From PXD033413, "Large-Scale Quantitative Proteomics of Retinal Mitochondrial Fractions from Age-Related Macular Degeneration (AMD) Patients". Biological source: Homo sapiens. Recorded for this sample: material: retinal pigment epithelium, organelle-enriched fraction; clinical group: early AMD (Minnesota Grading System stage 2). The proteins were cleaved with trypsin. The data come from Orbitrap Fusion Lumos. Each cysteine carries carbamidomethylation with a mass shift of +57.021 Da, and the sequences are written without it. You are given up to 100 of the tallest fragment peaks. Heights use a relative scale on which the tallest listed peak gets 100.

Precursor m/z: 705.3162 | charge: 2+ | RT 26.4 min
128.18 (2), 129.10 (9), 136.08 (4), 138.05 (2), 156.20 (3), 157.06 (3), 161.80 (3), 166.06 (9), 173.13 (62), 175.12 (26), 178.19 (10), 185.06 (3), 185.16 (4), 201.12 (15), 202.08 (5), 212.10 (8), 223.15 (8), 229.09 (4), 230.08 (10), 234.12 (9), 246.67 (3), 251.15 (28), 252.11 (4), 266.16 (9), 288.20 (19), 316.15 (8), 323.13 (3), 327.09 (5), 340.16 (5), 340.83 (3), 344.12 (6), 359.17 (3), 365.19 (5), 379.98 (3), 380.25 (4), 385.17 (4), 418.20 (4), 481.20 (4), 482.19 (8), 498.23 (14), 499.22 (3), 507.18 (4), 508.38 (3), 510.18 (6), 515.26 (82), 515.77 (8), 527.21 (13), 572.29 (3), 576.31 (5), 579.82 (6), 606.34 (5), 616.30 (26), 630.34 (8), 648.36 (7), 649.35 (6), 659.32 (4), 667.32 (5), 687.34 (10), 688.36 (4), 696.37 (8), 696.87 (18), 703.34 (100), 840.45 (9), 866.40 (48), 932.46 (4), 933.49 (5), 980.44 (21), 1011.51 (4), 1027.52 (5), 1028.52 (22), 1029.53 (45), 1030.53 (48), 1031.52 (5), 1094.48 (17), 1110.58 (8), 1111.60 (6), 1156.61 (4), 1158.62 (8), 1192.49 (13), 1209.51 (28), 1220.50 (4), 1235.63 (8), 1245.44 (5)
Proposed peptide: SLDNNYSTPNER
Certainty: confident, 99%
Not ruled out: none in contention
PTMs: none
Molecular formula: C57H88N18O24
Theoretical neutral mass: 1408.6219 Da
Mass error: -2.9 ppm
Share of listed intensity explained: 52%
Bond coverage: 9 of 11
Precursor neutral mass: 1408.618 Da
What each peak is: 175.12 y(1), 418.20 y(3), 515.26 y(4), 616.30 y(5), 703.34 y(6), 866.40 y(7), 980.44 y(8), 1094.48 y(9), 1209.51 y(10), 201.12 b(2), 316.15 b(3), 498.23 y(4)-NH3, 1192.49 y(10)-NH3, 527.21 b(5)-NH3, 173.13 a(2), 202.08 int. DN-CO, 212.10 int. PN, 229.09 int. NN, 230.08 int. DN, 344.12 int. DNN, 507.18 int. DNNY, 136.08 Y immonium